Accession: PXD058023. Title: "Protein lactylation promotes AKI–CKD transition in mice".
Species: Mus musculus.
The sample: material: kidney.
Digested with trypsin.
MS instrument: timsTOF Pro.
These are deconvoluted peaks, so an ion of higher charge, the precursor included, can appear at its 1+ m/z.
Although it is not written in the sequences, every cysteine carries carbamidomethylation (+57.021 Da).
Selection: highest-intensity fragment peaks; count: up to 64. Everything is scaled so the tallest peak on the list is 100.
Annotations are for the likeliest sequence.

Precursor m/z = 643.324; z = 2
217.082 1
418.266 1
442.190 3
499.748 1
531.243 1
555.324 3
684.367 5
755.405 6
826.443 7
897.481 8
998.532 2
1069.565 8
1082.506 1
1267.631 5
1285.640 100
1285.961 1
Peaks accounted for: 418.266 [y3 +K[hydroxyisobutyryl]GK]; 555.324 [y4 +H]; 684.367 [y5 +E]; 755.405 [y6 +A]; 826.443 [y7 +A]; 897.481 [y8 +A]; 998.532 [y9 +T]; 1069.565 [y10 +A]; 217.082 [b2 +SE]; 531.243 [b6]; 1082.506 [b10]; 442.190 [b5-H2O]; 1285.640 [prec]
ID: SEATAAAEHK[hydroxyisobutyryl]GK
Match probability: 0.90
Modifications: hydroxyisobutyrylation on K10 | Molecular formula: C53H88N16O21 | Intensity explained: 95% | Backbone bonds with an ion: 9 of 11 | Taxon: Mus musculus | Stretches of unproven order: S1-E2, G11-K12